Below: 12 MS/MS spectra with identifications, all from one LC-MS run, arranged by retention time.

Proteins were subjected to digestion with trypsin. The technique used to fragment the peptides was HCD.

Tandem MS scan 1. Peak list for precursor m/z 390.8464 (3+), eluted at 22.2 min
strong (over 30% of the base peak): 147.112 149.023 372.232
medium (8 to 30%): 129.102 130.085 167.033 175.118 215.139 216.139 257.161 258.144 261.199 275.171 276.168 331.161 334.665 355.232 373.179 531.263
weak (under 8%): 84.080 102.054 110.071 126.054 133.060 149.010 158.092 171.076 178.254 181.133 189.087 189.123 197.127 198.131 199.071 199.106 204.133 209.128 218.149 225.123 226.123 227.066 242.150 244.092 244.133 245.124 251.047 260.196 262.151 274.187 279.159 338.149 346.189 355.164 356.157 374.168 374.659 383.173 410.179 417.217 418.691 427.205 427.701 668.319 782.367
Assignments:
mz,ion
175.118,y1
417.217,y3
531.263,y4
668.319,y5
334.665,y5^2+
782.367,y6
427.205,y7^2+
158.092,y1-NH3
383.173,y6-NH3^2+
418.691,y7-NH3^2+
199.071,b2-H2O
102.054,a1
189.087,a2
110.071,immonium H
Plausible peptides:
  ESTANHNNQR (confidence 90%)
Modifications: none | Theoretical neutral mass: 1169.5174 Da | Share of listed intensity explained: 14% | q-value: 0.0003

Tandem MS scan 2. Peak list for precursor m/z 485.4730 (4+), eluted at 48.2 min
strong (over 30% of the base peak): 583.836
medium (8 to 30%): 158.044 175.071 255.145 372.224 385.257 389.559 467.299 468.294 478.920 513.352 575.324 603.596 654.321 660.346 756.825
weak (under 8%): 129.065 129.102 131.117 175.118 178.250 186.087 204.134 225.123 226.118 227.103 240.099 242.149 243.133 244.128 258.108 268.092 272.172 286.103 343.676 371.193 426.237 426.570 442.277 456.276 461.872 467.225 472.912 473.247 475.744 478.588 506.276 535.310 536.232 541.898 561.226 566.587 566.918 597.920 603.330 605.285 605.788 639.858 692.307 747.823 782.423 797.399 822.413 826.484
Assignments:
mz,ion
175.118,y1
272.172,y2
506.276,y4
603.330,y5
660.346,y6
797.399,y7
605.285,y10^2+
692.307,y11^2+
461.872,y11^3+
756.825,y12^2+
566.587,y14^3+
242.149,b2
255.145,y2-NH3
747.823,y12-H2O^2+
225.123,b2-NH3
566.918,y14^3+ 13C
605.788,y10^2+ 13C
Plausible peptides:
  LQGQEC[+71.0371]C[+71.0371]HTHGPAYPR (confidence 90%)

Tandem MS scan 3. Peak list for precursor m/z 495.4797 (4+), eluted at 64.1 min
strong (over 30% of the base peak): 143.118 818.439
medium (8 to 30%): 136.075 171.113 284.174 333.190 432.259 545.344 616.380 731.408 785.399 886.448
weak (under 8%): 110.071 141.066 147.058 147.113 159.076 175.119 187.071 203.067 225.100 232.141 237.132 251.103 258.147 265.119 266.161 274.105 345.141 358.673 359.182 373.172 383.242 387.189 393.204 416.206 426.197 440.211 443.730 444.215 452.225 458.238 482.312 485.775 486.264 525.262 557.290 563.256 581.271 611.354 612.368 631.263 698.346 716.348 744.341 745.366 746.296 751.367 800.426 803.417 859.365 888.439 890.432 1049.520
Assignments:
mz,ion
147.113,y1
284.174,y2
383.242,y3
482.312,y4
611.354,y5
785.399,y6
393.204,y6^2+
886.448,y7
443.730,y7^2+
1049.520,y8
525.262,y8^2+
187.071,b2
266.161,y2-H2O
698.346,y11-H2O^2+
159.076,a2
110.071,immonium H
136.075,immonium Y
Plausible peptides:
  ADYESHNLYTC[+71.0371]EVVHK (confidence 90%)
Probably mixed in: AVSDALVTGR [z=2] - b2 171.113, y1 175.119, y2 232.141, b3 258.147, y3 333.190, b4 373.172, y4 432.259, y5 545.344, y6 616.380, y7 731.408, y8 818.439

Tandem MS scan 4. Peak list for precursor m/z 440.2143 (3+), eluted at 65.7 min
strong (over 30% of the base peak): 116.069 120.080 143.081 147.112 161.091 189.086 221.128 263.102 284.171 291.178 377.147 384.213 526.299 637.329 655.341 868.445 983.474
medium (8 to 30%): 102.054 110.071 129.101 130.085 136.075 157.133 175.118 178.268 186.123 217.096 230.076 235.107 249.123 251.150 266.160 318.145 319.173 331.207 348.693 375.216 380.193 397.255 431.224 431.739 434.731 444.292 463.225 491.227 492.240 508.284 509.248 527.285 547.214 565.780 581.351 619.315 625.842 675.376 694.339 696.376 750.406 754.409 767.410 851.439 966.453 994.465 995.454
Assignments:
mz,ion
147.112,y1
284.171,y2
397.255,y3
526.299,y4
655.341,y5
754.409,y6
868.445,y7
434.731,y7^2+
983.474,y8
492.240,y8^2+
565.780,y9^2+
189.086,b2
129.101,y1-H2O
130.085,y1-NH3
266.160,y2-H2O
508.284,y4-H2O
637.329,y5-H2O
319.173,y5-H2O^2+
851.439,y7-NH3
966.453,y8-NH3
318.145,b3-H2O
547.214,b5-H2O
161.091,a2
221.128,int. TF-CO
230.076,int. DN
235.107,int. FD-CO
249.123,int. TF
251.150,int. LH
263.102,int. FD
377.147,int. FDN
380.193,int. ELH
102.054,immonium E
110.071,immonium H
120.080,immonium F
Plausible peptides:
  STFDNVEELHK (confidence 99%)
Modifications: none | Theoretical neutral mass: 1317.6201 Da | Share of listed intensity explained: 64% | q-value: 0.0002

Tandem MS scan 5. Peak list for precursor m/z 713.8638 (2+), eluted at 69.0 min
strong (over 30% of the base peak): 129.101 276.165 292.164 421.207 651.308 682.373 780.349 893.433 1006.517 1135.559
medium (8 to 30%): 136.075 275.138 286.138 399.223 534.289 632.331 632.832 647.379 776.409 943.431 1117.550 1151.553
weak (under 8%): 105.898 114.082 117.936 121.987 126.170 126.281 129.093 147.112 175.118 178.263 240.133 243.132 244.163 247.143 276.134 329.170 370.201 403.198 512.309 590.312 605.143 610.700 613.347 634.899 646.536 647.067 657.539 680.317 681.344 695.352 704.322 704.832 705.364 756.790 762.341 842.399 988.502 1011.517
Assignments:
mz,ion
175.118,y1
276.165,y2
651.308,y5
780.349,y6
893.433,y7
1006.517,y8
1135.559,y9
632.331,y10^2+
292.164,b2
421.207,b3
534.289,b4
647.379,b5
776.409,b6
1151.553,b9
762.341,y6-H2O
988.502,y8-H2O
1117.550,y9-H2O
275.138,b2-NH3
403.198,b3-H2O
243.132,int. EL
136.075,immonium Y
632.832,y10^2+ 13C
Plausible peptides:
  YKELIEPYDTR (confidence 99%)
Modifications: none | Theoretical neutral mass: 1425.7140 Da | Share of listed intensity explained: 63% | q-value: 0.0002

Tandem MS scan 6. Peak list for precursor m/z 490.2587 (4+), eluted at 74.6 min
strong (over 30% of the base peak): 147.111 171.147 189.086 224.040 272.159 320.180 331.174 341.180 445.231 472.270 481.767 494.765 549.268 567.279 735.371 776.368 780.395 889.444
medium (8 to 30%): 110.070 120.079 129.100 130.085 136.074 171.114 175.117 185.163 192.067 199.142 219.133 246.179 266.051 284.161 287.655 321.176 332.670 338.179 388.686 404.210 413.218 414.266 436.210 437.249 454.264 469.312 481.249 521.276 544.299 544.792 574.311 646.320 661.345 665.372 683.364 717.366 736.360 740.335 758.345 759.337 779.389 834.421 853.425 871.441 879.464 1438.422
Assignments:
mz,ion
175.117,y1
338.179,y2
437.249,y3
219.133,y3^2+
574.311,y4
287.655,y4^2+
661.345,y5
331.174,y5^2+
776.368,y6
388.686,y6^2+
889.444,y7
445.231,y7^2+
494.765,y8^2+
544.299,y9^2+
665.372,y11^2+
758.345,b6
871.441,b7
436.210,b7^2+
759.337,y6-NH3
740.335,b6-H2O
853.425,b7-H2O
110.070,immonium H
120.079,immonium F
136.074,immonium Y
Plausible peptides:
  EKHFSEIVVIDSHVYR (confidence 99%)
Modifications: none | Theoretical neutral mass: 1957.0058 Da | Share of listed intensity explained: 35% | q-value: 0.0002

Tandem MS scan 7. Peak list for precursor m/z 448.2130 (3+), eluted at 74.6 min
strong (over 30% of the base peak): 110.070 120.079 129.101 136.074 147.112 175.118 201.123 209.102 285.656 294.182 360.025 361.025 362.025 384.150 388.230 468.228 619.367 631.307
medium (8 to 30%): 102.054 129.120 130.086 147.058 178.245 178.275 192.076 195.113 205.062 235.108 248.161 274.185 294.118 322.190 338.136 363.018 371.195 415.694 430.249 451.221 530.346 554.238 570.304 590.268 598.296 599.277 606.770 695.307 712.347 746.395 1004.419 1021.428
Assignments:
mz,ion
147.112,y1
294.182,y2
468.228,y3
1021.428,y7
322.190,b3
598.296,b5
712.347,b6
129.101,y1-H2O
130.086,y1-NH3
1004.419,y7-NH3
606.770,y9-NH3^2+
695.307,b6-NH3
570.304,a5
102.054,immonium E
110.070,immonium H
120.079,immonium F
136.074,immonium Y
Plausible peptides:
  LAHEFNYC[+71.0371]FK (confidence 90%)

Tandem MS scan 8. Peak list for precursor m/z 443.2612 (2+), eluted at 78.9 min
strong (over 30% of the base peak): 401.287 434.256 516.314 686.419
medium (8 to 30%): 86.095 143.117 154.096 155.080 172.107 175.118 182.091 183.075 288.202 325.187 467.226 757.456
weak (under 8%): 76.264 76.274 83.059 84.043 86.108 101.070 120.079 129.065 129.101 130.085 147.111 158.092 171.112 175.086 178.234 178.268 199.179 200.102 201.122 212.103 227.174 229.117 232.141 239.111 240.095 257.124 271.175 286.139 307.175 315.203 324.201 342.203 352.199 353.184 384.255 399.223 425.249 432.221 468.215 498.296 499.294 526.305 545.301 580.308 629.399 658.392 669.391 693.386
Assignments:
mz,ion
175.118,y1
288.202,y2
401.287,y3
516.314,y4
629.399,y5
315.203,y5^2+
686.419,y6
757.456,y7
200.102,b2
257.124,b3
158.092,y1-NH3
271.175,y2-NH3
669.391,y6-NH3
182.091,b2-H2O
183.075,b2-NH3
239.111,b3-H2O
240.095,b3-NH3
352.199,b4-H2O
353.184,b4-NH3
467.226,b5-H2O
580.308,b6-H2O
693.386,b7-H2O
101.070,a1
172.107,a2
434.256,precursor-H2O^2+
129.065,int. AG
143.117,int. GI-CO
171.112,int. GI
199.179,int. LL-CO
201.122,int. ID-CO
227.174,int. LL
229.117,int. ID
286.139,int. GID
342.203,int. IDL
399.223,int. GIDL
84.043,immonium Q-NH3
86.095,immonium L/I
Plausible peptides:
  QAGIDLLR (confidence 99%)
Modifications: none | Theoretical neutral mass: 884.5080 Da | Share of listed intensity explained: 83% | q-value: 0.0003

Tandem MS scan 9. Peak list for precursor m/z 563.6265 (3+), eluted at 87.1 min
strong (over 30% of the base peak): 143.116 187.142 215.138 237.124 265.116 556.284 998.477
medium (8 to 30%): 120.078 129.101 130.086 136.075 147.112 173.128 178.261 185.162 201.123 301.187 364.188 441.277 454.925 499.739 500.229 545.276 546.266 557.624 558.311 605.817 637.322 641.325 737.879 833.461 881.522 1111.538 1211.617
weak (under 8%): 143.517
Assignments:
mz,ion
147.112,y1
998.477,y8
499.739,y8^2+
1111.538,y9
556.284,y9^2+
605.817,y10^2+
737.879,y12^2+
215.138,b2
130.086,y1-NH3
187.142,a2
557.624,precursor-H2O^3+
364.188,int. TYV
136.075,immonium Y
Plausible peptides:
  TLTYVIGENHDLWK (confidence 90%)
Modifications: none | Theoretical neutral mass: 1687.8570 Da | Share of listed intensity explained: 51% | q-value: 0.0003

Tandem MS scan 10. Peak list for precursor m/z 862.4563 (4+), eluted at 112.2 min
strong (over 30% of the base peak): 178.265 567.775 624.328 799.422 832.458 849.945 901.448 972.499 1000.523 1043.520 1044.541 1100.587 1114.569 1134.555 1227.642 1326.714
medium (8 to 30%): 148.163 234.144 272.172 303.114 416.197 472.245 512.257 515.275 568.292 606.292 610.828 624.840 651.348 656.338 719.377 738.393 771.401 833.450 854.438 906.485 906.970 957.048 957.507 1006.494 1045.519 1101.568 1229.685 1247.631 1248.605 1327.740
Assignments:
mz,ion
272.172,y2
651.348,y5
738.393,y6
901.448,y7
972.499,y8
1043.520,y9
1114.569,y10
1227.642,y11
1326.714,y12
799.422,y15^2+
849.945,y16^2+
906.485,y17^2+
1000.523,y19^2+
1100.587,y21^2+
606.292,b5
719.377,b6
832.458,b7
1006.494,b8
1134.555,b9
567.775,b9^2+
1247.631,b10
624.328,b10^2+
1101.568,b20-H2O^2+
303.114,int. C[+71.0371]Q
416.197,int. IC[+71.0371]Q
Plausible peptides:
  FTNKDIIC[+71.0371]QIISSTITGDVVLAAAYSHELPR (confidence 90%)

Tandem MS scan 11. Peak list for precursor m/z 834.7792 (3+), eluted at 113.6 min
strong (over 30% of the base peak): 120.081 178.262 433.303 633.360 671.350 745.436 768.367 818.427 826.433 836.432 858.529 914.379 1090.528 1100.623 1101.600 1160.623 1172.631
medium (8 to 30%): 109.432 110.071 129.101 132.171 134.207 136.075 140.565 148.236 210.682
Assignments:
mz,ion
745.436,y6
858.529,y7
1100.623,y10
671.350,b5
818.427,b6
1090.528,b9
120.081,b2-H2O^2+
Plausible peptides:
  KQDWIFSGQLQANGALIASLWR (confidence 90%)
Modifications: none | Theoretical neutral mass: 2501.3179 Da | Share of listed intensity explained: 29% | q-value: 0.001

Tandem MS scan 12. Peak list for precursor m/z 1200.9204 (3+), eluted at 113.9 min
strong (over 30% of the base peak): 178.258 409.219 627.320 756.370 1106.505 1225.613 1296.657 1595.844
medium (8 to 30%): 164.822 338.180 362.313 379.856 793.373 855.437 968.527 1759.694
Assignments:
mz,ion
338.180,y2
409.219,y3
627.320,y5
756.370,y6
855.437,y7
968.527,y8
1225.613,y10
1296.657,y11
1106.505,b11
Plausible peptides:
  TAAEVSM(ox)GTEITQTDLDNINALAEQIVEFAAYR (confidence 90%)
Modifications: oxidation on M7 | Theoretical neutral mass: 3599.7301 Da | Share of listed intensity explained: 58% | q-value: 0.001